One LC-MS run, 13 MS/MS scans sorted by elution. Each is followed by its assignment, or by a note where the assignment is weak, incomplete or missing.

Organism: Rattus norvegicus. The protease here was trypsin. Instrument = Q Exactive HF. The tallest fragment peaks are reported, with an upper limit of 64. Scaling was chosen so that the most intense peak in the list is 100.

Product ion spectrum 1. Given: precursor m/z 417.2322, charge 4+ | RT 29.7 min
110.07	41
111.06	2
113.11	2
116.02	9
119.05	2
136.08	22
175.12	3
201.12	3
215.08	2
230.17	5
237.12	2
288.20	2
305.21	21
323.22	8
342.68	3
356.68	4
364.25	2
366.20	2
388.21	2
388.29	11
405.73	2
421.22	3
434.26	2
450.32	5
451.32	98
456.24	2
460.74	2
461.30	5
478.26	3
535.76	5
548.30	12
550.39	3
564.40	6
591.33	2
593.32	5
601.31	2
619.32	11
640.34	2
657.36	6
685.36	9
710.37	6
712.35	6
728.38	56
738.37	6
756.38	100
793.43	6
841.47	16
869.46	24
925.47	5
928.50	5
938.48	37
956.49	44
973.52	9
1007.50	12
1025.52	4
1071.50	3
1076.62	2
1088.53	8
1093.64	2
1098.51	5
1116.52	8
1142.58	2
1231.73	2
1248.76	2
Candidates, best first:
1. YTRPTHLSC(cam)VK(tmtpro): 99%
Calculated monoisotopic mass: 1664.8993 Da
Share of listed intensity explained: 74%
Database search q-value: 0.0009
Identified fragments: 110.07 is Imm-H | 136.08 is Imm-Y | 201.12 is int. LS | 237.12 is a2 | 305.21 is whole tag | 421.22 is b3 | 451.32 is y1 | 550.39 is y2 | 591.33 is a5 | 601.31 is b5-H2O | 619.32 is b5 | 728.38 is a6 | 738.37 is b6-H2O | 756.38 is b6 | 841.47 is a7 | 869.46 is b7 | 928.50 is a8 | 938.48 is b8-H2O | 956.49 is b8 | 1088.53 is a9 | 1098.51 is b9-H2O | 1116.52 is b9

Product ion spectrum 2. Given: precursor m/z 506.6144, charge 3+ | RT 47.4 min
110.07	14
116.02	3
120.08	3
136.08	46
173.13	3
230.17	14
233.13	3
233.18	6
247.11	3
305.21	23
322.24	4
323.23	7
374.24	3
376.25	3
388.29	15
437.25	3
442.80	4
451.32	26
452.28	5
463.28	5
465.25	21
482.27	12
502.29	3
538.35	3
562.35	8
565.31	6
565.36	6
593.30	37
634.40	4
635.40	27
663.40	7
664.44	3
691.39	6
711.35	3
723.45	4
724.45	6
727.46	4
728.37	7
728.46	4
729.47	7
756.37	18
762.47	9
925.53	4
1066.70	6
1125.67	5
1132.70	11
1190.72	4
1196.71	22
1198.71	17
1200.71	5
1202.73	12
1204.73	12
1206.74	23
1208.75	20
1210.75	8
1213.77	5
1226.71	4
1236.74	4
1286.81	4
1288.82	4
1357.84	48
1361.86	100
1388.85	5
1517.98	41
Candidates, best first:
1. (tmtpro)-C(cam)QYVT(-h2o)EK(tmtpro): 45%
2. (tmtpro)-C(cam)QYVTE(-h2o)K(tmtpro): 45%
The doubt is over which residue is modified.
Identified fragments (top candidate): 136.08 is Imm-Y | 305.21 is whole tag | 437.25 is a1 | 451.32 is y1 | 465.25 is b1 | 562.35 is y2-H2O | 565.31 is a2 | 593.30 is b2 | 663.40 is y3 | 728.37 is a3 | 756.37 is b3 | 762.47 is y4 | 925.53 is y5

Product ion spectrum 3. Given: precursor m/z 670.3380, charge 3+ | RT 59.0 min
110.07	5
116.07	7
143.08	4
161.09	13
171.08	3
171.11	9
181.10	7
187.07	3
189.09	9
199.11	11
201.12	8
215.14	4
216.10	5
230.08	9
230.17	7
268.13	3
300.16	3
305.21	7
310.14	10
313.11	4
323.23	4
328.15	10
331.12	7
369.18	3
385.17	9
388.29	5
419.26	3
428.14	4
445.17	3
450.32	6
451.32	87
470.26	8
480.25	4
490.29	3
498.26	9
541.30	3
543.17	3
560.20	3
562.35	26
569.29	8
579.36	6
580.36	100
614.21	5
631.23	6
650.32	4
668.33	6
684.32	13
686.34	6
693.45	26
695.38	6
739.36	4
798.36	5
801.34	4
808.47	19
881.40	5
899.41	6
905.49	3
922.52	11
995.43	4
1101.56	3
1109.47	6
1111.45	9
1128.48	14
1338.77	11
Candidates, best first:
1. TSPTEGLADNTNDLEK(tmtpro): 90%
Calculated monoisotopic mass: 2007.9921 Da
Share of listed intensity explained: 70%
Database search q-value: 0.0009
Identified fragments: 161.09 is a2 | 171.08 is b2-H2O | 171.11 is int. GL | 181.10 is int. PT-H2O | 187.07 is int. EG | 189.09 is b2 | 199.11 is int. PT | 216.10 is int. NT | 230.08 is int. DN | 268.13 is b3-H2O | 300.16 is int. EGL | 305.21 is whole tag | 310.14 is int. PTE-H2O | 313.11 is int. DNT-H2O | 328.15 is int. PTE | 331.12 is int. DNT | 369.18 is b4-H2O | 385.17 is int. PTEG | 445.17 is int. DNTN | 451.32 is y1 | 498.26 is int. PTEGL | 562.35 is y2-H2O | 569.29 is int. PTEGLA | 580.36 is y2 | 668.33 is b7-H2O | 686.34 is b7 | 693.45 is y3 | 739.36 is b8-H2O | 808.47 is y4 | 905.49 is y5-NH3 | 922.52 is y5

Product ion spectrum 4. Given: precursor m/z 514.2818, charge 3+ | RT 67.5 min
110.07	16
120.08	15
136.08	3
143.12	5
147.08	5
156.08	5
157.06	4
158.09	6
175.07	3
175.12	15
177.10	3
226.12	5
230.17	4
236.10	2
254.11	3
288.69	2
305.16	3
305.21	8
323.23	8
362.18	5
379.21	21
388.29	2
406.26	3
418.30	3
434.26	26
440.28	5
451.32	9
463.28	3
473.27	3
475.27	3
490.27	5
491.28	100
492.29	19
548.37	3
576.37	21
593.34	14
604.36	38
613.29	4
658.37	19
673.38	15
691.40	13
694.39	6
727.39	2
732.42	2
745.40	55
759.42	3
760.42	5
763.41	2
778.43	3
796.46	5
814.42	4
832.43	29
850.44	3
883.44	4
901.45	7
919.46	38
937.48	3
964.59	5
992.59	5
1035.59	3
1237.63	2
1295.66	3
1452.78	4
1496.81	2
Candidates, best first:
1. (tmtpro)-EGISSS(-h2o)TTLGFR: 80%
2. (tmtpro)-EGISSST(-h2o)TLGFR: 5%
The doubt is over which residue is modified.
Identified fragments (top candidate): 120.08 is Imm-F | 147.08 is int. SS-CO | 157.06 is int. SS(-h2o) | 158.09 is y1-NH3 | 175.07 is int. SS | 175.12 is y1 | 305.16 is y2-NH3 | 305.21 is whole tag | 362.18 is y3-NH3 | 379.21 is y3 | 406.26 is a1 | 434.26 is b1 | 463.28 is a2 | 473.27 is b2-H2O | 475.27 is y4-NH3 | 491.28 is b2 | 492.29 is y4 | 576.37 is a3 | 593.34 is y5 | 604.36 is b3 | 673.38 is b4-H2O | 691.40 is b4 | 694.39 is y6 | 745.40 is y7-H2O | 760.42 is b5-H2O | 763.41 is y7 | 778.43 is b5 | 832.43 is y8-H2O | 850.44 is y8 | 919.46 is y9-H2O | 937.48 is y9

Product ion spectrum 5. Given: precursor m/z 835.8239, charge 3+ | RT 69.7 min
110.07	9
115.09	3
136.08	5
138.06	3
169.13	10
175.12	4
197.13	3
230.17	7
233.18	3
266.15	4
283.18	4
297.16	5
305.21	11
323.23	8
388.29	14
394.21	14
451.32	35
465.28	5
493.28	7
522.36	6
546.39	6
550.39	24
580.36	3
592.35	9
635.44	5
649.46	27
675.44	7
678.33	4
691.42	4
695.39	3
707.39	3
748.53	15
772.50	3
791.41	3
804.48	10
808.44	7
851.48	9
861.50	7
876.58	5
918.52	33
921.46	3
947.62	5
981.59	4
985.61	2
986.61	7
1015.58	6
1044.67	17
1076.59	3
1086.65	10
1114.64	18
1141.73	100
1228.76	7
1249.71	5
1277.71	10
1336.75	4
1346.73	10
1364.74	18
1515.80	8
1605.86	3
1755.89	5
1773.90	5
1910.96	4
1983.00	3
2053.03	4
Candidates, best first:
1. K(tmtpro)LEEGGPVYSPPAQVVVK(tmtpro): 99%
Calculated monoisotopic mass: 2504.4500 Da
Share of listed intensity explained: 74%
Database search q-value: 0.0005
Identified fragments: 136.08 is Imm-Y | 169.13 is int. PV-CO | 197.13 is int. PV | 266.15 is int. PPA | 297.16 is int. PAQ | 305.21 is whole tag | 394.21 is int. PPAQ | 451.32 is y1 | 493.28 is int. PPAQV | 546.39 is b2 | 550.39 is y2 | 592.35 is int. PPAQVV | 649.46 is y3 | 675.44 is b3 | 748.53 is y4 | 804.48 is b4 | 861.50 is b5 | 876.58 is y5 | 918.52 is b6 | 947.62 is y6 | 1015.58 is b7 | 1044.67 is y7 | 1086.65 is a8 | 1114.64 is b8 | 1141.73 is y8 | 1228.76 is y9 | 1249.71 is a9 | 1277.71 is b9 | 1336.75 is a10 | 1346.73 is b10-H2O | 1364.74 is b10

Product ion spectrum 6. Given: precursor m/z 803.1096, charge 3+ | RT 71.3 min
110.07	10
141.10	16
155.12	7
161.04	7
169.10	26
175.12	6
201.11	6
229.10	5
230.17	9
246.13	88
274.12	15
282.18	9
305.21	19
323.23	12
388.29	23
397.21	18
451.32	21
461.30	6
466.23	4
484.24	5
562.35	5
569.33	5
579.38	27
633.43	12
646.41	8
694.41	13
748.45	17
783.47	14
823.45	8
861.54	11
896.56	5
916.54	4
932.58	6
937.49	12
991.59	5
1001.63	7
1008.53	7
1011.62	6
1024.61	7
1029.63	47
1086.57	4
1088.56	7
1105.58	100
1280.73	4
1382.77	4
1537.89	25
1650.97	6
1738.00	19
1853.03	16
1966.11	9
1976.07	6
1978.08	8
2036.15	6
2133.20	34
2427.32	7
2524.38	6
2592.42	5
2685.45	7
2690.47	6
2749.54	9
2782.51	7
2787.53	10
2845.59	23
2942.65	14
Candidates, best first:
1. C(cam)IPALDSLK(tmtpro)PANEDQK(tmtpro): 99%
Calculated monoisotopic mass: 2406.3074 Da
Share of listed intensity explained: 57%
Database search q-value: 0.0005
Identified fragments: 141.10 is int. PA-CO | 169.10 is int. PA | 246.13 is a2 | 274.12 is b2 | 282.18 is int. IPA | 305.21 is whole tag | 397.21 is int. PALD | 451.32 is y1 | 484.24 is int. PALDS | 562.35 is y2-NH3 | 579.38 is y2 | 633.43 is int. SLK(tmtpro) | 694.41 is y3 | 748.45 is int. DSLK(tmtpro) | 823.45 is y4 | 937.49 is y5 | 1008.53 is y6 | 1088.56 is y7-NH3 | 1105.58 is y7 | 1382.77 is b10-NH3 | 1537.89 is y8 | 1650.97 is y9 | 1738.00 is y10 | 1853.03 is y11 | 1966.11 is y12

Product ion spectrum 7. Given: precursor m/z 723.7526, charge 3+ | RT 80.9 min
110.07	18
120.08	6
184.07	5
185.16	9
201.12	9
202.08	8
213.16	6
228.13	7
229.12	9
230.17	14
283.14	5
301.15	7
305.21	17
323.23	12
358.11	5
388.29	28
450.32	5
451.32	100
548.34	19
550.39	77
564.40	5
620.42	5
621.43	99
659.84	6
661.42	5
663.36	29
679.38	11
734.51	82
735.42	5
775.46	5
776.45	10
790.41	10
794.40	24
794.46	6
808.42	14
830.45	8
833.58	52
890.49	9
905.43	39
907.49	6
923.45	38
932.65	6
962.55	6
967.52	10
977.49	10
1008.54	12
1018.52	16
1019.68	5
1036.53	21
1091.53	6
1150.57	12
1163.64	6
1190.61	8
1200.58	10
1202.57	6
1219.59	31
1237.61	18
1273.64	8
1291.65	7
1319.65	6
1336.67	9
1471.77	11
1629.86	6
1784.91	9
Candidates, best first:
1. EMDK(tmtpro)DLNSVVIAVK(tmtpro): 99%
Calculated monoisotopic mass: 2168.2372 Da
Share of listed intensity explained: 79%
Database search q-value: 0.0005
Identified fragments: 184.07 is int. NS-H2O | 185.16 is int. VI-CO | 201.12 is int. DL-CO | 202.08 is int. NS | 213.16 is int. VI | 228.13 is int. LN | 229.12 is int. DL | 283.14 is int. NSV-H2O | 301.15 is int. NSV | 305.21 is whole tag | 358.11 is b3-H2O | 451.32 is y1 | 548.34 is int. DK(tmtpro) | 550.39 is y2 | 621.43 is y3 | 659.84 is b9-H2O++ | 661.42 is int. K(tmtpro)DL | 663.36 is int. DK(tmtpro)D | 679.38 is int. MDK(tmtpro) | 734.51 is y4 | 775.46 is int. K(tmtpro)DLN | 776.45 is int. DK(tmtpro)DL | 790.41 is b4-H2O | 794.40 is int. MDK(tmtpro)D | 808.42 is b4 | 833.58 is y5 | 905.43 is b5-H2O | 923.45 is b5 | 932.65 is y6 | 1008.54 is a6 | 1018.52 is b6-H2O | 1019.68 is y7 | 1036.53 is b6 | 1150.57 is b7 | 1219.59 is b8-H2O | 1237.61 is b8 | 1319.65 is b9-NH3 | 1336.67 is b9

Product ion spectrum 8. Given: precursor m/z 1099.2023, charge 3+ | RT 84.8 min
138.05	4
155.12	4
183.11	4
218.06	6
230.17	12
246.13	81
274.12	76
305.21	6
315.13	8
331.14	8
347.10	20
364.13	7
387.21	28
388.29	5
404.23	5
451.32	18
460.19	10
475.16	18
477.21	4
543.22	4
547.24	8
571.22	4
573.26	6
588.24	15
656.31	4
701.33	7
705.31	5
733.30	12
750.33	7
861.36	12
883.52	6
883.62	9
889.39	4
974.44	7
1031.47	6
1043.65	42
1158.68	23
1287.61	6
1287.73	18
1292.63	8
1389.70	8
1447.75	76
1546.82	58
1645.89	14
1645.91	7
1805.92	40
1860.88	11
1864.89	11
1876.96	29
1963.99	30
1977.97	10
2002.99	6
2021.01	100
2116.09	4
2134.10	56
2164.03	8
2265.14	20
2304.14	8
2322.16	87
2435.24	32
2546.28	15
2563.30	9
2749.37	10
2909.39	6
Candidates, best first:
1. C(cam)ILC(cam)GEQLGMLGSAC(cam)VVC(cam)EDC(cam)K(tmtpro)K(tmtpro): 99%
Calculated monoisotopic mass: 3294.5858 Da
Share of listed intensity explained: 86%
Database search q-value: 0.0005
Identified fragments: 218.06 is int. C(cam)G | 246.13 is a2 | 274.12 is b2 | 305.21 is whole tag | 315.13 is int. GEQ | 331.14 is int. LC(cam)G | 347.10 is int. C(cam)GE | 387.21 is b3 | 451.32 is y1 | 460.19 is int. LC(cam)GE | 475.16 is int. C(cam)GEQ | 547.24 is b4 | 705.31 is a6 | 733.30 is b6 | 861.36 is b7 | 883.62 is y2 | 974.44 is b8 | 1031.47 is b9 | 1043.65 is y3 | 1158.68 is y4 | 1287.73 is y5 | 1447.75 is y6 | 1546.82 is y7 | 1645.89 is y8 | 1805.92 is y9 | 1876.96 is y10 | 1963.99 is y11 | 2002.99 is y12-H2O | 2021.01 is y12 | 2116.09 is y13-H2O | 2134.10 is y13 | 2265.14 is y14 | 2304.14 is y15-H2O | 2322.16 is y15 | 2435.24 is y16 | 2546.28 is y17-NH3 | 2563.30 is y17 | 2749.37 is y19 | 2909.39 is y20

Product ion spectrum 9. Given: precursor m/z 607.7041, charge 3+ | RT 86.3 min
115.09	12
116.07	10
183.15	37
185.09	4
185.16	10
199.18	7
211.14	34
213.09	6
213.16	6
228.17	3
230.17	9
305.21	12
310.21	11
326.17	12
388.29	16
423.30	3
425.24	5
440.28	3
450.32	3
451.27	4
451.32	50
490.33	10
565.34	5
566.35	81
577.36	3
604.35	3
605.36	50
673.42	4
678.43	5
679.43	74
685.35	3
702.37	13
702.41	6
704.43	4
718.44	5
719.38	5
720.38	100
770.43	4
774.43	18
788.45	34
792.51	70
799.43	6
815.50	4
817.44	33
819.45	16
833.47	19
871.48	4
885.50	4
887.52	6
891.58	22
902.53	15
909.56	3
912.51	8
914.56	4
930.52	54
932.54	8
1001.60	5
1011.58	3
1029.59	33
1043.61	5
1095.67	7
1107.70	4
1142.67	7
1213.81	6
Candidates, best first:
1. DGK(tmtpro)DPLVLLDK(tmtpro): 99%
Calculated monoisotopic mass: 1820.0904 Da
Share of listed intensity explained: 76%
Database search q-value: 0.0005
Identified fragments: 183.15 is int. PL-CO | 185.09 is int. DP-CO | 185.16 is int. LV-CO | 211.14 is int. PL | 213.09 is int. DP | 213.16 is int. LV | 305.21 is whole tag | 310.21 is int. PLV | 326.17 is int. DPL | 423.30 is int. PLVL | 425.24 is int. DPLV | 451.32 is y1 | 490.33 is int. GK(tmtpro) | 566.35 is y2 | 577.36 is a3 | 605.36 is b3 | 679.43 is y3 | 702.37 is b4-H2O | 702.41 is int. GK(tmtpro)DP | 720.38 is b4 | 792.51 is y4 | 799.43 is b5-H2O | 817.44 is b5 | 891.58 is y5 | 902.53 is a6 | 912.51 is b6-H2O | 930.52 is b6 | 1001.60 is a7 | 1011.58 is b7-H2O | 1029.59 is b7 | 1142.67 is b8

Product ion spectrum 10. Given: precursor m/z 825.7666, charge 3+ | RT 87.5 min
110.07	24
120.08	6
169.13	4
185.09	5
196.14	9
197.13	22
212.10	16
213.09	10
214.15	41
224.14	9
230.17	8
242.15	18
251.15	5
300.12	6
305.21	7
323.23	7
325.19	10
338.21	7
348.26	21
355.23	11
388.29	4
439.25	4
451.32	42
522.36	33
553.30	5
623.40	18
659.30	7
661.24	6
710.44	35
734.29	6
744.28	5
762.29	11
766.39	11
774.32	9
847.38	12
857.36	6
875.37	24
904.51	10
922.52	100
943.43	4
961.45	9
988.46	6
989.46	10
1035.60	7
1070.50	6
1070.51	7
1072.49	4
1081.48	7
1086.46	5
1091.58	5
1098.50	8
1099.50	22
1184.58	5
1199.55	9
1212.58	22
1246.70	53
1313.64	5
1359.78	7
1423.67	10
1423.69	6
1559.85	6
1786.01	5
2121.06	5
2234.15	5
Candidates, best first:
1. QLLTDFC(cam)THLPNLPDSTAK(tmtpro): 99%
Calculated monoisotopic mass: 2474.2800 Da
Share of listed intensity explained: 69%
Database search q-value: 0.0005
Identified fragments: 110.07 is Imm-H | 120.08 is Imm-F | 185.09 is int. PD-CO | 212.10 is int. PN | 213.09 is int. PD | 214.15 is a2 | 224.14 is b2-H2O | 242.15 is b2 | 251.15 is int. HL | 300.12 is int. PDS | 305.21 is whole tag | 325.19 is int. LPN | 338.21 is b3-NH3 | 355.23 is b3 | 439.25 is b4-NH3 | 451.32 is y1 | 522.36 is y2 | 553.30 is b5-H2O | 623.40 is y3 | 710.44 is y4 | 904.51 is y6-H2O | 922.52 is y6 | 961.45 is b8-H2O | 1035.60 is y7 | 1098.50 is b9-H2O | 1099.50 is b9-NH3 | 1212.58 is b10-NH3 | 1246.70 is y9 | 1359.78 is y10 | 1423.67 is b12-NH3 | 2121.06 is y16 | 2234.15 is y17

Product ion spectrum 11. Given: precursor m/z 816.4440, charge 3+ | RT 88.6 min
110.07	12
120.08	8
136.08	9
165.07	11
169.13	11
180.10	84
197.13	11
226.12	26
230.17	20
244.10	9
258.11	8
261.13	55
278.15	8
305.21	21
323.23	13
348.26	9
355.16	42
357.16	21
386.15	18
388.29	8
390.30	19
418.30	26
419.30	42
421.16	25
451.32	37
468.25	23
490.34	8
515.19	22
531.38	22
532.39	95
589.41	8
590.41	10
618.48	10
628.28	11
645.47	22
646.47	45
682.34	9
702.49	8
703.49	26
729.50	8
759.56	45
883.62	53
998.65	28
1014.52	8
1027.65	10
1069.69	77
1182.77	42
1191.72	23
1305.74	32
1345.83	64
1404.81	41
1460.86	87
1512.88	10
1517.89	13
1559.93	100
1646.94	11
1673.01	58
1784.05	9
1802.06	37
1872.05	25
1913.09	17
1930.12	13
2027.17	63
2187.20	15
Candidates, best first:
1. LM(ox)C(cam)PQEIVDYIADK(tmtpro)K(tmtpro): 99%
Calculated monoisotopic mass: 2446.3097 Da
Share of listed intensity explained: 56%
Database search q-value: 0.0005
Identified fragments: 136.08 is Imm-Y | 197.13 is b2-CH4SO | 226.12 is int. PQ | 258.11 is int. QE | 261.13 is b2 | 305.21 is whole tag | 355.16 is int. PQE | 357.16 is b3-CH4SO | 386.15 is int. C(cam)PQ | 421.16 is b3 | 451.32 is y1 | 468.25 is int. PQEI | 515.19 is int. C(cam)PQE | 682.34 is int. PQEIVD | 883.62 is y2 | 998.65 is y3 | 1069.69 is y4 | 1182.77 is y5 | 1345.83 is y6 | 1460.86 is y7 | 1559.93 is y8 | 1673.01 is y9 | 1784.05 is y10-H2O | 1802.06 is y10 | 1913.09 is y11-NH3 | 1930.12 is y11 | 2027.17 is y12 | 2187.20 is y13

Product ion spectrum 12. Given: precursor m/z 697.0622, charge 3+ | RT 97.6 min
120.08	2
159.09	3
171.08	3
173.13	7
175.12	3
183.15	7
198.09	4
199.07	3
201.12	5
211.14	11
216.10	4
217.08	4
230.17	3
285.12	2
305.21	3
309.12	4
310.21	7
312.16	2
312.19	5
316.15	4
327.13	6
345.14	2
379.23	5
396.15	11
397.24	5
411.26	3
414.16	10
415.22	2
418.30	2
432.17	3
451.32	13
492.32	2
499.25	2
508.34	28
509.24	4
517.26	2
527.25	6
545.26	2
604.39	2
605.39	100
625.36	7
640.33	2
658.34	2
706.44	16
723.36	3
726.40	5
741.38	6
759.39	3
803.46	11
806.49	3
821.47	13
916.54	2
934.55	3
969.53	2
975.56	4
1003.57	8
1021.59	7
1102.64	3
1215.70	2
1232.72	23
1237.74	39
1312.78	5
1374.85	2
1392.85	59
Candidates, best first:
1. ESQSILTPLVSLDTPGK(tmtpro): 99%
Calculated monoisotopic mass: 2088.1639 Da
Share of listed intensity explained: 64%
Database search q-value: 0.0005
Identified fragments: 173.13 is int. SI-CO | 183.15 is int. PL-CO | 198.09 is int. SQ-H2O | 199.07 is b2-H2O | 201.12 is int. SI | 211.14 is int. PL | 216.10 is int. SQ | 217.08 is b2 | 305.21 is whole tag | 310.21 is int. PLV | 312.19 is int. LTP | 316.15 is int. SLD | 327.13 is b3-H2O | 345.14 is b3 | 397.24 is int. PLVS | 411.26 is int. TPLV | 414.16 is b4-H2O | 415.22 is int. VSLD | 432.17 is b4 | 451.32 is y1 | 508.34 is y2 | 517.26 is a5 | 527.25 is b5-H2O | 545.26 is b5 | 605.39 is y3 | 625.36 is int. PLVSLD | 640.33 is b6-H2O | 658.34 is b6 | 706.44 is y4 | 741.38 is b7-H2O | 759.39 is b7 | 803.46 is y5-H2O | 821.47 is y5 | 916.54 is y6-H2O | 934.55 is y6 | 969.53 is b9 | 1003.57 is y7-H2O | 1021.59 is y7 | 1102.64 is y8-H2O | 1312.78 is y10-H2O

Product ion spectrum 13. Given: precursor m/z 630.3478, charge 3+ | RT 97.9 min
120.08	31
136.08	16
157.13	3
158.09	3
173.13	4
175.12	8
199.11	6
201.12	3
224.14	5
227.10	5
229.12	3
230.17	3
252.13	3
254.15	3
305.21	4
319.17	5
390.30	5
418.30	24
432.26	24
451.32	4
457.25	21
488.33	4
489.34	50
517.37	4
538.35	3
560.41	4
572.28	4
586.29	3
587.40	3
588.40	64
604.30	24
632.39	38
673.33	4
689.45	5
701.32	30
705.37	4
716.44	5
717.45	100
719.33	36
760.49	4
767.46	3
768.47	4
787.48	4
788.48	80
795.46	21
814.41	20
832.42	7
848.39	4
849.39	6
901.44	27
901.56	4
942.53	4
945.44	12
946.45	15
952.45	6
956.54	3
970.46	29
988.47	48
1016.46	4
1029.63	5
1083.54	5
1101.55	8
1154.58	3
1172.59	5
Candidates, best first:
1. (tmtpro)-LAVEALSS(-h2o)LDGDLSGR: 80%
2. (tmtpro)-LAVEALSSLD(-h2o)GDLSGR: 5%
The doubt is over which residue is modified.
Identified fragments (top candidate): 158.09 is y1-NH3 | 173.13 is int. LS-CO | 175.12 is y1 | 201.12 is int. LS | 229.12 is int. VE | 305.21 is whole tag | 319.17 is y3 | 390.30 is a1 | 418.30 is b1 | 432.26 is y4 | 489.34 is b2 | 560.41 is a3 | 586.29 is y6-H2O | 588.40 is b3 | 604.30 is y6 | 689.45 is a4 | 701.32 is y7-H2O | 717.45 is b4 | 719.33 is y7 | 760.49 is a5 | 788.48 is b5 | 814.41 is y8-H2O | 832.42 is y8 | 901.44 is y9 | 970.46 is y10-H2O | 988.47 is y10 | 1083.54 is y11-H2O | 1101.55 is y11 | 1154.58 is y12-H2O | 1172.59 is y12